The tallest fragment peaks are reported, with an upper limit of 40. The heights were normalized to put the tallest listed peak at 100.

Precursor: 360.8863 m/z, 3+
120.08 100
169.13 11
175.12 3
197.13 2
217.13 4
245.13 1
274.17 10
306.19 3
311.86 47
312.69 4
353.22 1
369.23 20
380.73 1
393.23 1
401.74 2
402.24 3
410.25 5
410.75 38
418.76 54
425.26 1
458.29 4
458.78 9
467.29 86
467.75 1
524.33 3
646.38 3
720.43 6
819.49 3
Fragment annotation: 120.08 = imm. F, 169.13 = internal PV-CO, 197.13 = internal PV, 217.13 = a2, 245.13 = b2, 311.86 = y8^3+, 369.23 = y6^2+, 410.25 = y7-NH3^2+, 418.76 = y7^2+, 425.26 = y3, 458.78 = y8-NH3^2+, 467.29 = y8^2+, 524.33 = y4, 646.38 = internal PVGRVH, 720.43 = y6-NH3, 819.49 = y7-NH3
Proposed peptide: FPVGRVHRL (99%)
Mods: none
Molecular formula: C50H81N17O10
Precursor error: +1.7 ppm
Residues the ladder does not order: G4-R5, H7-L9

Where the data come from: The sample material stems from Homo sapiens. These are peptides measured without any protease digest. Tandem mass spectra were obtained on Q Exactive by means of HCD fragmentation.